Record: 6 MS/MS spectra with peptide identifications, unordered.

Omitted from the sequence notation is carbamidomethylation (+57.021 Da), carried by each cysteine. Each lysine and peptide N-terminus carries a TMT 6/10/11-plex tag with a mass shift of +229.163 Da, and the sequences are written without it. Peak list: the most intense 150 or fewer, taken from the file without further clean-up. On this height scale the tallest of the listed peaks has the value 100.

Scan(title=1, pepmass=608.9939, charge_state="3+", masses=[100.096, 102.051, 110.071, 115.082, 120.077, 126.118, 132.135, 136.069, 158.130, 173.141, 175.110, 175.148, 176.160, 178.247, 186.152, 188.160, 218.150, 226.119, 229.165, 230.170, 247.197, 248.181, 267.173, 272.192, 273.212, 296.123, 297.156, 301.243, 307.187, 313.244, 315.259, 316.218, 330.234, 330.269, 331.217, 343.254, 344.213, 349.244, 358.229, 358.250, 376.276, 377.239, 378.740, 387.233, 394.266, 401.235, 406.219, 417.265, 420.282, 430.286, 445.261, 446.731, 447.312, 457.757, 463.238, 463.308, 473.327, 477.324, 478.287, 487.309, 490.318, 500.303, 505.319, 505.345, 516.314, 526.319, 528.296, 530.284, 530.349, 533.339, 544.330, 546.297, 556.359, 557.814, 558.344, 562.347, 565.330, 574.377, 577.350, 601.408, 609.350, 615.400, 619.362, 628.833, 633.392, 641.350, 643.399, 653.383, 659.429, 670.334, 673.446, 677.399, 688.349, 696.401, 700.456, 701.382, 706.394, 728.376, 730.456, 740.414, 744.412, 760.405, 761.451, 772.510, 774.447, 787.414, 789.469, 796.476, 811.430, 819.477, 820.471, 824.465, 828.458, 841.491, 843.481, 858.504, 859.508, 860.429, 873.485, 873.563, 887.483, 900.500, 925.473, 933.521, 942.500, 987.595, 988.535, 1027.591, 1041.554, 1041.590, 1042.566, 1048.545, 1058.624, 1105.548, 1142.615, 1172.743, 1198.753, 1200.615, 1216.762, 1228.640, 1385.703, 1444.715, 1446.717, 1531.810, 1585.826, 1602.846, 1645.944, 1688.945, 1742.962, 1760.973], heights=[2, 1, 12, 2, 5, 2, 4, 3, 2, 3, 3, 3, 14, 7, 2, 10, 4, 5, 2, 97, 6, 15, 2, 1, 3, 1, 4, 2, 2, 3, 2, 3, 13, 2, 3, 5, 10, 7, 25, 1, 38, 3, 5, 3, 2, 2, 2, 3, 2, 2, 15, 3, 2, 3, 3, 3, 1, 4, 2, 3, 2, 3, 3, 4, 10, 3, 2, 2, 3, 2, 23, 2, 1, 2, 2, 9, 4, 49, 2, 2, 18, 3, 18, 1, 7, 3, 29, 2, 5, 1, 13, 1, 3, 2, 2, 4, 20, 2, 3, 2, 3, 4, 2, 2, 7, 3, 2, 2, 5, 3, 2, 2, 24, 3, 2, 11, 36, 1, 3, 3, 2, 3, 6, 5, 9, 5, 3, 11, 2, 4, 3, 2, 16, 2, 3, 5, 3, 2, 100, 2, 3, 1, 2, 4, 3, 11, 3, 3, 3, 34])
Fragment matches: y1 at 376.28; y2 at 505.32; y4 at 619.36; y5 at 706.39; y6 at 819.48; y7 at 933.52; y8 at 1048.55; b1 at 377.24; b2 at 533.34; b2^2 at 267.17; b5^2 at 446.73; y2-18 at 487.31; y3-18 at 544.33; y6-18^2 at 401.24; y10-64 at 1228.64; b2-17 at 516.31; b3-17^2 at 307.19; b4-17 at 760.41; b5-64 at 828.46; b6-64 at 942.50; b8-64 at 1142.62; b11-64 at 1385.70; a1 at 349.24; a2 at 505.35; whole tag at 230.17; reporter at 126.12
Match: FRPM(+15.99)DNLSGGEK [0.99]
Elemental formula: C73[13C]8H131N19[15N]2O24S
Precursor mass error: -0.4 ppm
Explained intensity: 28%
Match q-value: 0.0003
Source protein: Structural maintenance of chromosomes protein 1A (SMC1A, Q14683)
Organism: Homo sapiens

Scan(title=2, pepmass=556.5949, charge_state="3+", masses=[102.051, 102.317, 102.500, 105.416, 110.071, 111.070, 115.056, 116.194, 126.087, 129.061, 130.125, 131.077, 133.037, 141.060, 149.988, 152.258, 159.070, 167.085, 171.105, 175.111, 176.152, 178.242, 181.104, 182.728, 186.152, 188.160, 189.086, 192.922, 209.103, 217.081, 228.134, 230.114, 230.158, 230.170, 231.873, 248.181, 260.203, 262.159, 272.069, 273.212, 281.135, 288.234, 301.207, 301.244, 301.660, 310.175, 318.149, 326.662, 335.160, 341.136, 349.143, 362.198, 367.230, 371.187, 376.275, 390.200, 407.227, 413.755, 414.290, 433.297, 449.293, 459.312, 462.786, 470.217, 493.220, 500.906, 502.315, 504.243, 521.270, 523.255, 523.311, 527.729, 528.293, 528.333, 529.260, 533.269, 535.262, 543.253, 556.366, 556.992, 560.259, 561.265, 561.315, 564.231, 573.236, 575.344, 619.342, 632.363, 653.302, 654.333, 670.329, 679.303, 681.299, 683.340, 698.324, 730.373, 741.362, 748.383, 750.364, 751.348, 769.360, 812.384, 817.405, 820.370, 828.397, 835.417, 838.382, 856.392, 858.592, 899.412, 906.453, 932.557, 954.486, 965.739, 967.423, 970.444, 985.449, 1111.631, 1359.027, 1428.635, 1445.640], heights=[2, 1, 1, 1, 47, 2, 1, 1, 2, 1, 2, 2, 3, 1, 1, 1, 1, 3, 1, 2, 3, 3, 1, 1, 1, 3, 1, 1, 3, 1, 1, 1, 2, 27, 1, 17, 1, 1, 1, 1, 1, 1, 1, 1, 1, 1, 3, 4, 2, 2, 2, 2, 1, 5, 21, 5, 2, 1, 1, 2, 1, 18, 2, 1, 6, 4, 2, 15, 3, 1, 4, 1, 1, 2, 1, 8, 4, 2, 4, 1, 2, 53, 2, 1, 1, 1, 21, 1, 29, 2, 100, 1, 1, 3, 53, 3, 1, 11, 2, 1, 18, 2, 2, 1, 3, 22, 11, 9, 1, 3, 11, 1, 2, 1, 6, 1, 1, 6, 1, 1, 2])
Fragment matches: y1 at 376.28; y2 at 523.31; y2^2 at 262.16; y3 at 683.34; y4 at 812.38; y5 at 899.41; y6 at 970.44; b1 at 390.20; b2 at 504.24; b3 at 561.27; b4 at 698.32; b5 at 769.36; b6 at 856.39; b7^2 at 493.22; b8^2 at 573.24; y2-64 at 459.31; y2-64^2 at 230.16; y3-64 at 619.34; y4-64 at 748.38; y5-64 at 835.42; y6-64 at 906.45; b3-18 at 543.25; b4-17 at 681.30; b5-18 at 751.35; b6-18 at 838.38; b7-18 at 967.42; b8-18^2 at 564.23; a3 at 533.27; a4 at 670.33; a5 at 741.36; a6 at 828.40; parent-64^3 at 535.26; internal SE-28 at 189.09; internal HA at 209.10; internal SE at 217.08; imm(H) at 110.07; whole tag at 230.17
Match: CNGHASECM(+15.99)K [0.99]
Elemental formula: C60[13C]8H112N18[15N]2O22S3
Precursor mass error: -0.2 ppm
Explained intensity: 73%
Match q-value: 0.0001
Source protein: Laminin subunit gamma-1 (LAMC1, P11047)
Organism: Homo sapiens

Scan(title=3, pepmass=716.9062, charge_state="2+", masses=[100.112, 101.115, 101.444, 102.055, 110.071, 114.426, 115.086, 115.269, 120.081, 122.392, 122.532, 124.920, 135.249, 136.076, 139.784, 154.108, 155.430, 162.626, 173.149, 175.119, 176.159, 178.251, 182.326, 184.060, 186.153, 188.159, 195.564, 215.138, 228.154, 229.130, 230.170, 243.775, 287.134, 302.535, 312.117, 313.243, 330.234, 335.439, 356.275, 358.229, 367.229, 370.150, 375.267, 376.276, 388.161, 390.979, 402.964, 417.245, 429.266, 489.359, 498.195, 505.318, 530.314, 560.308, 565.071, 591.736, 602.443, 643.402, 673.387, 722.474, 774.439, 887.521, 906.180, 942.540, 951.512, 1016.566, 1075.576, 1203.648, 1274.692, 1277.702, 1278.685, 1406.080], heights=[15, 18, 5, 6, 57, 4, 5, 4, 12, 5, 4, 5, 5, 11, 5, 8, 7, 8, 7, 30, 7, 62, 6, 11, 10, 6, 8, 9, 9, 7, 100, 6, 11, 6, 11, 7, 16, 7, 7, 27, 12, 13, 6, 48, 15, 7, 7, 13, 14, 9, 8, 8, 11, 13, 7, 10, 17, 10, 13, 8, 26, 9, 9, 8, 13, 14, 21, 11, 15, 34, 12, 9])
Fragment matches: y1 at 175.12; y3 at 417.25; y9 at 1075.58; b1 at 358.23; b2 at 429.27; b3 at 560.31; b4 at 673.39; b5 at 774.44; b6 at 887.52; b7 at 1016.57; y2-17 at 287.13; a1 at 330.23; imm(E) at 102.06; whole tag at 230.17
Match: QAMLTLELER [0.99]
Elemental formula: C59[13C]4H110N15[15N]O19S
Precursor mass error: +1.4 ppm
Explained intensity: 32%
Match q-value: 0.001
Source protein: TBC1 domain family member 1 (TBC1D1, Q86TI0)
Organism: Homo sapiens

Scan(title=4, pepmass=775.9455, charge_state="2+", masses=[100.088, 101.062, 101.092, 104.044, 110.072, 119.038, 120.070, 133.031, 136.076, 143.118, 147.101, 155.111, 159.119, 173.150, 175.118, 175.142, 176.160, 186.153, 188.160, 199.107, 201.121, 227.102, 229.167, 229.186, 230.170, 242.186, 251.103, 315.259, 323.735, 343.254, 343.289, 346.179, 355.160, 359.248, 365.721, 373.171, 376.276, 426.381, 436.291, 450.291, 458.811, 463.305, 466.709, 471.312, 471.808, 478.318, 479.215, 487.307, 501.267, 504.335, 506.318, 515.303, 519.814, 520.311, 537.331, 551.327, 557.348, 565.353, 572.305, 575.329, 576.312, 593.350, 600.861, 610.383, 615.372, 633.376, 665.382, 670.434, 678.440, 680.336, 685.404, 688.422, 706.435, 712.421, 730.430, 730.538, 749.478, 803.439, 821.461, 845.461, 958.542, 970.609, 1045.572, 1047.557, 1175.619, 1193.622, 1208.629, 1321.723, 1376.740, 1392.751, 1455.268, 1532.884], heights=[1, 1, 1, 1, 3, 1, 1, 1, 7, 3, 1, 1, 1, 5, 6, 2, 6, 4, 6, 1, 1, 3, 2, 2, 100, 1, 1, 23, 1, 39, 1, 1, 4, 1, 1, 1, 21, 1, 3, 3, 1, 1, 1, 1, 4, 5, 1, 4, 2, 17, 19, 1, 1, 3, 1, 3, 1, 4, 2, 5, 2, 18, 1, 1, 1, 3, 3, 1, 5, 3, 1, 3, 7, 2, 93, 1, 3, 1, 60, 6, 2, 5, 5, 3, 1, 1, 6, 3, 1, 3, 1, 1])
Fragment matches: y1 at 376.28; y2 at 504.34; y3 at 633.38; y4 at 730.43; y4^2 at 365.72; y5 at 845.46; y6 at 958.54; y7 at 1045.57; y8 at 1208.63; b1 at 343.25; b2 at 506.32; b3 at 593.35; b4 at 706.44; b5 at 821.46; b7 at 1047.56; b8 at 1175.62; y1-17 at 359.25; y2-17 at 487.31; y3-18 at 615.37; y4-18 at 712.42; b4-18 at 688.42; a1 at 315.26; a2 at 478.32; a3 at 565.35; a4 at 678.44; internal PE-28 at 199.11; internal PE at 227.10; internal YS at 251.10; internal PEQ at 355.16; internal YSLD at 479.22; imm(Y) at 136.08; whole tag at 230.17
Match: LYSLDPEQK [0.99]
Elemental formula: C65[13C]8H117N13[15N]2O21
Precursor mass error: +0.4 ppm
Explained intensity: 80%
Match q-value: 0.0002
Source protein: AP-3 complex subunit beta-1 (AP3B1, O00203)
Organism: Homo sapiens

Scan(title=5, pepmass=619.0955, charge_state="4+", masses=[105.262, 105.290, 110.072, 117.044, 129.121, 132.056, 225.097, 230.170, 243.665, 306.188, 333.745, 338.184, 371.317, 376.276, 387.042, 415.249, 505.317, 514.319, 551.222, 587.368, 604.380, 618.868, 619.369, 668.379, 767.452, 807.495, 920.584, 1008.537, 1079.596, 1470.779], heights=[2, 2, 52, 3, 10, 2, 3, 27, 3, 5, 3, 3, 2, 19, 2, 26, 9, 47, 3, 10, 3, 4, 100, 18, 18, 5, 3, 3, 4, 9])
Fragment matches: y1 at 376.28; y2 at 505.32; y3 at 668.38; y4 at 767.45; b2 at 415.25; b3 at 514.32; b6 at 807.50; b7 at 920.58; b12 at 1470.78; internal HS at 225.10; internal IHS at 338.18; imm(H) at 110.07; whole tag at 230.17
Match: NAVPPVIHSPNDHVVYEK [0.99]
Elemental formula: C107[13C]8H179N27[15N]2O31
Precursor mass error: -0.1 ppm
Explained intensity: 60%
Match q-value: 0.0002
Source protein: Interleukin-1 receptor accessory protein (IL1RAP, Q9NPH3)
Organism: Homo sapiens

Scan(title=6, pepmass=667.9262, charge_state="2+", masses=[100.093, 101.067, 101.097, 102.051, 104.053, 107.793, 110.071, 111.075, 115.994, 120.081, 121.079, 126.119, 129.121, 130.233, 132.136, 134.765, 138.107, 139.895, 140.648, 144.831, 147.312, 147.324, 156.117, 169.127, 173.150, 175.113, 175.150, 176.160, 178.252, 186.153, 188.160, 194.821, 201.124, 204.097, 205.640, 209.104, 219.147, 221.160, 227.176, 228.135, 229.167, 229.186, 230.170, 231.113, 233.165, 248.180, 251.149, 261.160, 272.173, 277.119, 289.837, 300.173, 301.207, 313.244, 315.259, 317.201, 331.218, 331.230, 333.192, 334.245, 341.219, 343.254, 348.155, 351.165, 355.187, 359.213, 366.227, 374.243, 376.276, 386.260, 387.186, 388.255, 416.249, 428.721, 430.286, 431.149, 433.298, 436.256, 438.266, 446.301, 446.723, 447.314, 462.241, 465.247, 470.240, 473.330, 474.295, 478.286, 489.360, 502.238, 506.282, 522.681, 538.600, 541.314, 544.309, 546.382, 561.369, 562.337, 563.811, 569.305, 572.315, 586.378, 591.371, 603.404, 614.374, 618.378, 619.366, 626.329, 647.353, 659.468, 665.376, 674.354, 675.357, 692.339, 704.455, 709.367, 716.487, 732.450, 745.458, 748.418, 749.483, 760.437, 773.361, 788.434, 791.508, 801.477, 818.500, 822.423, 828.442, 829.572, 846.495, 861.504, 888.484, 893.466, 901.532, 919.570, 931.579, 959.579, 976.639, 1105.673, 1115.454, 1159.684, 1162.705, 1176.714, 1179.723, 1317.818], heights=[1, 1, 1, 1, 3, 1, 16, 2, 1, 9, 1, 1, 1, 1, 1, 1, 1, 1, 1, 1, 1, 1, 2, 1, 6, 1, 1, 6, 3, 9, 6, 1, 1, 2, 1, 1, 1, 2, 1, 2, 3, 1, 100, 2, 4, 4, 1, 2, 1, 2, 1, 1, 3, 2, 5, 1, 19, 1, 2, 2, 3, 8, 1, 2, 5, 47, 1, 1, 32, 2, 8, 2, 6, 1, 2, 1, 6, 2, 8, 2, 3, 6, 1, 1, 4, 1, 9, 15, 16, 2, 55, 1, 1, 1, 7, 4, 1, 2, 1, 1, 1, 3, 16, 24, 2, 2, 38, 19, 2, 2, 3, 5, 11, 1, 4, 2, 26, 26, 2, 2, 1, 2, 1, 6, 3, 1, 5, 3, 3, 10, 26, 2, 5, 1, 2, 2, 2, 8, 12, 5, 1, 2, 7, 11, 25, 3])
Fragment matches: y1 at 376.28; y2 at 489.36; y3 at 603.40; y4 at 716.49; y5 at 829.57; y6 at 976.64; b1 at 359.21; b2 at 506.28; b3 at 619.37; b4 at 732.45; b5 at 846.50; b6 at 959.58; y3-17 at 586.38; a1 at 331.22; a2 at 478.29; a3 at 591.37; a4 at 704.46; a5 at 818.50; a6 at 931.58; internal IL at 227.18; internal LN at 228.14; internal FI-28 at 233.17; internal FI at 261.16; internal ILN at 341.22; internal FIL at 374.24; imm(F) at 120.08; whole tag at 230.17; reporter at 126.12
Match: EFILNLK [0.99]
Elemental formula: C58[13C]8H109N11[15N]2O15
Precursor mass error: +0.2 ppm
Explained intensity: 58%
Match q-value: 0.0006
Source protein: Neurolysin, mitochondrial (NLN, Q9BYT8)
Organism: Homo sapiens

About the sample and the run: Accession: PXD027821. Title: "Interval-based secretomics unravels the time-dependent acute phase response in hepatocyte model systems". Sampled organism(s): Homo sapiens. For digestion, trypsin was used. Analysis was carried out on Q Exactive.